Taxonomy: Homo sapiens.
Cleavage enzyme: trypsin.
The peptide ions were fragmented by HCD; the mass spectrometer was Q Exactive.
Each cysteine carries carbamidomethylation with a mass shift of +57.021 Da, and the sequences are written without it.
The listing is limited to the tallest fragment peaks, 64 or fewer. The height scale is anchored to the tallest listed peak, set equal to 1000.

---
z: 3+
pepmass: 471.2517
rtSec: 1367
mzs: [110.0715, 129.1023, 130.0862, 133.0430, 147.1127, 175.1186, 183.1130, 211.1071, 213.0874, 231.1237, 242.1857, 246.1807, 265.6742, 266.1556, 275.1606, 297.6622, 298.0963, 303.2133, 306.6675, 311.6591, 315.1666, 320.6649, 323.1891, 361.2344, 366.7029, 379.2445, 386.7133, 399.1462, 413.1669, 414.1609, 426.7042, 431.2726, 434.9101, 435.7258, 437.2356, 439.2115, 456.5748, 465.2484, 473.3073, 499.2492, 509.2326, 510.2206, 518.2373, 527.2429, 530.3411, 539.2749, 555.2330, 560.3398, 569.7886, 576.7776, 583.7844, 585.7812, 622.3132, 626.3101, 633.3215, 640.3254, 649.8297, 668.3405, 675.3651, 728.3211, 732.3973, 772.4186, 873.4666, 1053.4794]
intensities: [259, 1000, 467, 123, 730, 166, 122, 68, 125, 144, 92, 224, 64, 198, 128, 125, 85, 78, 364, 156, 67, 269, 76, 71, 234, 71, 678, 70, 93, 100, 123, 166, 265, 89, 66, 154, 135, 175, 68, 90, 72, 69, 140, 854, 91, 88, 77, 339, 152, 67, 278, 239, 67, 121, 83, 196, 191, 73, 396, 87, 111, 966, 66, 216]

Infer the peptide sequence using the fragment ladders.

A neutral mass of 1410.733 Da follows from the precursor at m/z 471.2517 with charge 3+.

y-ion series, C-terminus onward, starting at 19.018 (water plus a proton):
y1 147.1127: +128.0949 = K
y2 246.1807: +99.0680 = V
y4 473.3073: +227.1266 = a gap that fits A + R, or L/I + N, or Q + V (order open)
y5 560.3398: +87.0325 = S
y6 675.3651: +115.0253 = D
y7 772.4186: +97.0535 = P
y8 873.4666: +101.0480 = T
Remainder from the last y ion to MH+: 538.27 = an open gap

b series (read from the N-terminus; start 1.007, a proton):
b2 242.1857: +241.1784 = a gap that fits K + L/I (order open)
b3 379.2445: +137.0588 = H
b4 539.2749: +160.0304 = C(+57.02)
b5 640.3254: +101.0505 = T
b(n) 1053.4794: +413.1540 = an open gap
Mass difference, last b ion to MH+ minus H2O: 340.25 = an open gap

Joining the ladders at b 1053.4794 and y 473.3073: 114.04 = N
Joining the ladders at b 1053.4794 and y 246.1807: 113.09 = L/I

Combined: [241.1784]HCTPDSNLVK. These steps give only the mass of each gap. Each L may be isoleucine.

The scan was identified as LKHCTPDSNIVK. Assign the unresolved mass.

241.1784 = LK (calculated 241.179)
Total: 1410.729 Da calculated, 1410.733 Da from the precursor.

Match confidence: 0.99
Peak annotations: y_1 147.11; y_2 246.18; y_4 473.31; y_5 560.34; y_6 675.37; y_7 772.42; y_7++ 386.71; y_8 873.47; y_8++ 437.24; y_10++ 585.78; y_11++ 649.83; b_2 242.19; b_3 379.24; b_4 539.27; b_5 640.33; b_5++ 320.66; b_7++ 426.70; b_9 1053.48; b_9++ 527.24; b_10++ 583.78; b_11++ 633.32; y_1-H2O 129.10; y_1-NH3 130.09; y_10-H2O++ 576.78; b_3-H2O 361.23; b_5-H2O 622.31; b_5-H2O++ 311.66; b_9-H2O++ 518.24; precursor-H2O+++ 465.25; int(PD) 213.09; int(HC) 298.10; int(SNI) 315.17; int(HCT) 399.15; int(PDSN) 414.16; int(PDSNIV) 626.31; immonium H 110.07; immonium C(cam) 133.04